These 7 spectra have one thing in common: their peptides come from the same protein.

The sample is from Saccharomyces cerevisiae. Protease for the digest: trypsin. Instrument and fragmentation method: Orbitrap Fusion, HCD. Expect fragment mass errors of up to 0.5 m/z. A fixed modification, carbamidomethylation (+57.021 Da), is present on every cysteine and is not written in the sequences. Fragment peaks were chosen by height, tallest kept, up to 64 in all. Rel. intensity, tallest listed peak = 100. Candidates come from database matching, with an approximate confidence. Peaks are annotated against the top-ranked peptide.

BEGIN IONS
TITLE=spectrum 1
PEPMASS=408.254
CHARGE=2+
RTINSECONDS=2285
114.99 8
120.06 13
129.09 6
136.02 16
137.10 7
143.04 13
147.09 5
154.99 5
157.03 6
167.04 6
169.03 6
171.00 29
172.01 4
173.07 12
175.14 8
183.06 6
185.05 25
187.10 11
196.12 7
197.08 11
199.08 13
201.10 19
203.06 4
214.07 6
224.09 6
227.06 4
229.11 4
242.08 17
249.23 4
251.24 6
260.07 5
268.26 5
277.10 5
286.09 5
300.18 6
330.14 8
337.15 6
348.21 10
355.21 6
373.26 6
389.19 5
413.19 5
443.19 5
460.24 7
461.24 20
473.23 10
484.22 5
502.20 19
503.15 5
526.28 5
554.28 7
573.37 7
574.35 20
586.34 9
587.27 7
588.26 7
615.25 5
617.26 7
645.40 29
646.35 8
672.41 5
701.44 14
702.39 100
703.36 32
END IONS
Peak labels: {"immonium Y": 136.02, "a2": 143.04, "b2": 171.00, "y1": 185.05, "a3": 214.07, "b3-H2O": 224.09, "b3": 242.08, "y2-H2O": 330.14, "b4-H2O": 337.15, "y2": 348.21, "b4": 355.21, "y3": 461.24, "y4": 574.35, "y5": 645.40, "y5 M+1": 646.35, "y6": 702.39, "y6 M+1": 703.36}
Possible peptides:
* IGALLYR(+10.01) - 0.99

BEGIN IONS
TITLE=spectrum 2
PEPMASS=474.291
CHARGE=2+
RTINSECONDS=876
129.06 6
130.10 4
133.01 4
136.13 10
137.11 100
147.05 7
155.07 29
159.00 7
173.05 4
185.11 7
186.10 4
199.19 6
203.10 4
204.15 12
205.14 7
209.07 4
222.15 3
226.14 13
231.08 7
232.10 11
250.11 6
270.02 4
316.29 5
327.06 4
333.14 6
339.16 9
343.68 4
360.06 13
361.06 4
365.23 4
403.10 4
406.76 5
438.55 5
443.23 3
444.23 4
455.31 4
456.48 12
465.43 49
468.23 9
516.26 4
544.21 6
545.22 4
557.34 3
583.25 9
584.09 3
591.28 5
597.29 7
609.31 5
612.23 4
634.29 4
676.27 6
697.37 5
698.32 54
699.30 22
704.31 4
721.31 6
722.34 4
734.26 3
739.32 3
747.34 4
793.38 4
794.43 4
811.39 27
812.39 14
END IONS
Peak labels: {"y1-H2O": 137.11, "y1": 155.07, "y2-NH3": 209.07, "a2": 222.15, "y2": 226.14, "b2-H2O": 232.10, "b2": 250.11, "b3-H2O": 333.14, "y3": 339.16, "precursor-H2O^2": 465.43, "y4": 468.23, "b5-H2O": 591.28, "y5": 597.29, "b5": 609.31, "y6": 698.32, "y6 M+1": 699.30, "b6-H2O": 704.31, "y7": 811.39, "y7 M+1": 812.39}
Possible peptides:
* K(+8.01)ITEELAK(+8.01) - 0.99

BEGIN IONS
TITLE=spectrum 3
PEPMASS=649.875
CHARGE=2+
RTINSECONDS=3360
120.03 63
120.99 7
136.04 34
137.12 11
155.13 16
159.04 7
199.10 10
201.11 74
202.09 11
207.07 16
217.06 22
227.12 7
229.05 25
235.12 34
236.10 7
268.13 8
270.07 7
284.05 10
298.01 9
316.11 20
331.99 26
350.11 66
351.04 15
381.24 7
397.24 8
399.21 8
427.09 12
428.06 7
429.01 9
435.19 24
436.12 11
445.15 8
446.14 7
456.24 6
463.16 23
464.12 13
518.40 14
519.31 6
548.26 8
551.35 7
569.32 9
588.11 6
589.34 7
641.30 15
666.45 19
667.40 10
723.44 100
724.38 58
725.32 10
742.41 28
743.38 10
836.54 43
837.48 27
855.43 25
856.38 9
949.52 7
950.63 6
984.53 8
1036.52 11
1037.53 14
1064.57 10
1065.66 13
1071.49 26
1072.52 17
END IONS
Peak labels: {"y1": 155.13, "a2": 207.07, "b2-H2O": 217.06, "b2": 235.12, "y2": 268.13, "b3": 350.11, "b3 M+1": 351.04, "y3": 381.24, "a4": 435.19, "b4-H2O": 445.15, "b4": 463.16, "a5": 548.26, "y5-H2O": 551.35, "y5": 569.32, "y6": 666.45, "y6 M+1": 667.40, "y7": 723.44, "y7 M+1": 724.38, "y8": 836.54, "y8 M+1": 837.48, "y9": 949.52, "y10": 1064.57}
Possible peptides:
* FSDLIGPSTLIK(+8.01) - 0.99

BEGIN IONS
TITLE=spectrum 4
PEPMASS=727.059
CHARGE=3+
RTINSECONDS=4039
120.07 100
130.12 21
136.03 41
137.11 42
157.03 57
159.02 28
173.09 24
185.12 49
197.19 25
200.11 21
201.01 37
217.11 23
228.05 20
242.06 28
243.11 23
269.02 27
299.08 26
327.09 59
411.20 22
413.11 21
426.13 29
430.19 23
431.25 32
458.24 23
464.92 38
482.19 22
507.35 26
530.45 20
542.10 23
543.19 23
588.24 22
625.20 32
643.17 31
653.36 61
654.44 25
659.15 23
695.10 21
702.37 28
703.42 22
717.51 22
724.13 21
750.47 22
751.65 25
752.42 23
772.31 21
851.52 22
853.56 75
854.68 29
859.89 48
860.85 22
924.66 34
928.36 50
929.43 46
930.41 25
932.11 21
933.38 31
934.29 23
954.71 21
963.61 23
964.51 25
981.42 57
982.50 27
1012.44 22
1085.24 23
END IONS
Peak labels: {"y1-H2O": 137.11, "a2": 157.03, "b2": 185.12, "y3": 327.09, "b4-H2O": 413.11, "y4": 426.13, "b4": 431.25, "y6": 653.36, "y6 M+1": 654.44, "b6": 659.15, "b7": 772.31, "y8": 853.56, "y8 M+1": 854.68, "y9-H2O": 963.61, "y9-NH3": 964.51, "y9": 981.42, "y9 M+1": 982.50}
Possible peptides:
* ALMDNNIQANIQTVVQVATK(+8.01) - 0.99

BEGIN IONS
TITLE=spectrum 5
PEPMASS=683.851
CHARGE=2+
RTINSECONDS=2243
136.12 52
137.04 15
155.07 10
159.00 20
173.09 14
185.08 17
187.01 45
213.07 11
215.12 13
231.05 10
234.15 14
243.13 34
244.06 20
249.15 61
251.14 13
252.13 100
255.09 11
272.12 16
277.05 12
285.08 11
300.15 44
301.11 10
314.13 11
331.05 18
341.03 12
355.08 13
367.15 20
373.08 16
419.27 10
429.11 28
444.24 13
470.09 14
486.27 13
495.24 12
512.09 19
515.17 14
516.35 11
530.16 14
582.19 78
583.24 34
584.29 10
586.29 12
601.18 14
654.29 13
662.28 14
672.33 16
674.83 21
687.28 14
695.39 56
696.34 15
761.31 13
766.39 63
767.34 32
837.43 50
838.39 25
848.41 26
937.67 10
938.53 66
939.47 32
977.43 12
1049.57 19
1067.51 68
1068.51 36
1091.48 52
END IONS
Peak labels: {"y1": 155.07, "a2": 159.00, "b2": 187.01, "y2-H2O": 234.15, "y2": 252.13, "a3": 272.12, "b3": 300.15, "y3": 367.15, "y8^2": 419.27, "b4": 429.11, "y4": 495.24, "b5": 530.16, "y5": 582.19, "y5 M+1": 583.24, "b6": 601.18, "b7-H2O": 654.29, "b7": 672.33, "precursor-H2O^2": 674.83, "y6": 695.39, "y6 M+1": 696.34, "y7": 766.39, "y7 M+1": 767.34, "y8": 837.43, "y8 M+1": 838.39, "y9": 938.53, "y9 M+1": 939.47, "y10": 1067.51, "y10 M+1": 1068.51}
Possible peptides:
* DAIETAAISQDPK(+8.01) - 0.99

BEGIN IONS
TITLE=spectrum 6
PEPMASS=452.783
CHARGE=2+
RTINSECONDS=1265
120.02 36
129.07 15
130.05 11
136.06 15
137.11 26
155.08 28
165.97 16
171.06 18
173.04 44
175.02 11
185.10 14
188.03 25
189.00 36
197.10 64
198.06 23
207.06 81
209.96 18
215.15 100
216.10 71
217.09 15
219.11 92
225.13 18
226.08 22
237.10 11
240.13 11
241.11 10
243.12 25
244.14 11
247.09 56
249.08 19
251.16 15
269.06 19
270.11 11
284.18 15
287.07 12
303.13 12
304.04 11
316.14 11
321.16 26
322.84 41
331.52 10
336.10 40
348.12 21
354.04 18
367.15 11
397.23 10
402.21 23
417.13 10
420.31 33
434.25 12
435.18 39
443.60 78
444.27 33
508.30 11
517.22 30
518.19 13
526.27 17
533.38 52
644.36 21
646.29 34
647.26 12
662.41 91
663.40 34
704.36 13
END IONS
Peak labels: {"y1-H2O": 137.11, "y1": 155.08, "a2": 215.15, "b2-H2O": 225.13, "b2": 243.12, "b3-H2O": 354.04, "y3": 367.15, "precursor-H2O^2": 443.60, "y4": 533.38, "y5": 662.41, "y5 M+1": 663.40}
Possible peptides:
* EIER(+10.01)IVK(+8.01) - 0.90

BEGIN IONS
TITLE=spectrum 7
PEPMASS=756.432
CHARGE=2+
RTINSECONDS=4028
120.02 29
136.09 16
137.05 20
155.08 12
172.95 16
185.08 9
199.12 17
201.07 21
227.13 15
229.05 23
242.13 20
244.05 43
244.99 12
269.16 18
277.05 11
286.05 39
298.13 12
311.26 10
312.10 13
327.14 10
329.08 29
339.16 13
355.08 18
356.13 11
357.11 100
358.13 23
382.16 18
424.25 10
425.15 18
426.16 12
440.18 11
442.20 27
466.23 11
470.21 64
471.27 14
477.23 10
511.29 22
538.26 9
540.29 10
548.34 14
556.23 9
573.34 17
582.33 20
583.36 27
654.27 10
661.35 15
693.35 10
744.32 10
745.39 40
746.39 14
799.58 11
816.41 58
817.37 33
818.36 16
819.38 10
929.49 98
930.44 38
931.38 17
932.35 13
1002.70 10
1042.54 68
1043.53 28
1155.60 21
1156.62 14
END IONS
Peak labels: {"immonium Y": 136.09, "y1-H2O": 137.05, "y1": 155.08, "a2": 201.07, "b2": 229.05, "y2": 269.16, "b3": 286.05, "a4": 329.08, "b4-H2O": 339.16, "b4": 357.11, "b4 M+1": 358.13, "y3": 382.16, "a5": 442.20, "b5": 470.21, "b5 M+1": 471.27, "y4": 511.29, "y5": 582.33, "b6": 583.36, "y6": 745.39, "y6 M+1": 746.39, "y7": 816.41, "y7 M+1": 817.37, "y8": 929.49, "y9": 1042.54, "y9 M+1": 1043.53, "y10": 1155.60, "y10 M+1": 1156.62}
Possible peptides:
* IDGALILAYAELNK(+8.01) - 0.99

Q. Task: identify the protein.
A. Clathrin heavy chain (CHC1, P22137).